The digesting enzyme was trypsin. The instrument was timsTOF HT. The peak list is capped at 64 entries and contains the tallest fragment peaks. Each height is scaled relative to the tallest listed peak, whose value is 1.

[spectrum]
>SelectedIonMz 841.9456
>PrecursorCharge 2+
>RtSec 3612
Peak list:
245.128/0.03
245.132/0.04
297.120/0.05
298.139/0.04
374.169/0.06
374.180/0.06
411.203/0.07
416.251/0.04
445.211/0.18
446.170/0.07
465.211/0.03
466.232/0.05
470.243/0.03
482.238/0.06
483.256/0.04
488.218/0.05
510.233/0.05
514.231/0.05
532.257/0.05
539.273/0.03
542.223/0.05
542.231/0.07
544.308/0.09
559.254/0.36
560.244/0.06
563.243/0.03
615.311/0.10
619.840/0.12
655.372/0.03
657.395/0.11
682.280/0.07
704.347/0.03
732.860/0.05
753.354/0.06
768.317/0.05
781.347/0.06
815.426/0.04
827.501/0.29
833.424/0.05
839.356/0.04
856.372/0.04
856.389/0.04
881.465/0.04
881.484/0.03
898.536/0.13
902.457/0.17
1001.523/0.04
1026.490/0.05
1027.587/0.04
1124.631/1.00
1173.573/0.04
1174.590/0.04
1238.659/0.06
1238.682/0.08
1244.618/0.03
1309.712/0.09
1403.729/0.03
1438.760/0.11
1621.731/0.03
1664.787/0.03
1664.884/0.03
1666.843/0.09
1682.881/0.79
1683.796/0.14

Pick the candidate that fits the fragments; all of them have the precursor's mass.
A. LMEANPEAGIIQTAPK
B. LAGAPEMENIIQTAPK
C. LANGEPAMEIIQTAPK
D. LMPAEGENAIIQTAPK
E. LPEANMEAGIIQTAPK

Which one? A, LMEANPEAGIIQTAPK. The b and y ions that match come to 18 for A, 5 for B, 4 for C, 6 for D and 8 for E.

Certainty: 99%
Fragment assignments:
1124.631  y_11+
1682.881  precursor+
559.254  b_5+
827.501  y_8+
445.211  b_4+
898.536  y_9+
619.840  y_12++
1438.760  y_14+
657.395  y_6+
544.308  y_5+
1309.712  y_13+
1238.682  y_12+
542.231  b_5-NH3+
446.170  internal-MEAN
374.180  b_3+
768.317  b_7-NH3+
833.424  precursor-NH3++
1026.490  b_10+
839.356  b_8-NH3+
245.132  b_2+
416.251  y_4+
298.139  internal-PEA
1027.587  y_10+
856.389  b_8+
655.372  y_13++